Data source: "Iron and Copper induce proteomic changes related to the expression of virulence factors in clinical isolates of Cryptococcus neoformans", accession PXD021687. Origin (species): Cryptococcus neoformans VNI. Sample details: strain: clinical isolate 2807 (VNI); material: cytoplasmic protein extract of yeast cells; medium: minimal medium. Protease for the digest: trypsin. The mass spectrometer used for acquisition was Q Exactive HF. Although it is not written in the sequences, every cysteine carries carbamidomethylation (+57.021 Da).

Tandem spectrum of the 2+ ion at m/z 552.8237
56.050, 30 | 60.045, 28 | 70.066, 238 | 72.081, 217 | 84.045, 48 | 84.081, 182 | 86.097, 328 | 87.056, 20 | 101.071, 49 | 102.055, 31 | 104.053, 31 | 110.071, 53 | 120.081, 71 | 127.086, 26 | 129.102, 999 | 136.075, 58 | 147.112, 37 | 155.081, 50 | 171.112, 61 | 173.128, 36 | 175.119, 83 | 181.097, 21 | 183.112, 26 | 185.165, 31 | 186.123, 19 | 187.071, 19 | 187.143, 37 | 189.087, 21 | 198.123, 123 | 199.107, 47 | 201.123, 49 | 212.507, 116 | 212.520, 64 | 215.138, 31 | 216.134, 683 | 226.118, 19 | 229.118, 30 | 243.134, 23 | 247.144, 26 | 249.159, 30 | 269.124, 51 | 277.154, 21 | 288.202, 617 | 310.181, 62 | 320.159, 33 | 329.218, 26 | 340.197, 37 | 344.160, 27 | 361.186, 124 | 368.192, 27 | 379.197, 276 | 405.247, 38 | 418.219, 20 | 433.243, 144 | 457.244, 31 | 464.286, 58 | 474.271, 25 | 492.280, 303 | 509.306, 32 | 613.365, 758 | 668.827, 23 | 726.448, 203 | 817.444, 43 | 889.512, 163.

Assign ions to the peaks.
| m/z | ion |
|---|---|
| 613.365 | y5 |
| 216.134 | b2 |
| 288.202 | y2 |
| 86.097 | immonium L/I |
| 492.280 | b4 |
| 379.197 | b3 |
| 70.066 | immonium P |
| 726.448 | y6 |
| 84.081 | immonium K-NH3 |
| 889.512 | y7 |
| 361.186 | b3-H2O |
| 198.123 | b2-H2O |
| 175.119 | y1 |
| 136.075 | immonium Y |
| 464.286 | a4 |
| 201.123 | internal LD-CO |
| 199.107 | b2-NH3 |
| 817.444 | b7 |
| 405.247 | internal KYL |
| 509.306 | y8++ |
| 229.118 | internal LD |
| 249.159 | internal YL-CO |
| 60.045 | a1 |
| 474.271 | b4-H2O |
| 277.154 | internal YL |

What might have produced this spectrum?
{"SKYLPLDLR": 0.99}

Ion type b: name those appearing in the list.
b2, b3, b4 and b7.

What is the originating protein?
Large subunit ribosomal protein L29 (CNAG_00771, J9VF13), residues 80 to 88.

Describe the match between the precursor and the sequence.
Referenced to the computed m/z of 552.8242, the error is -0.9 ppm.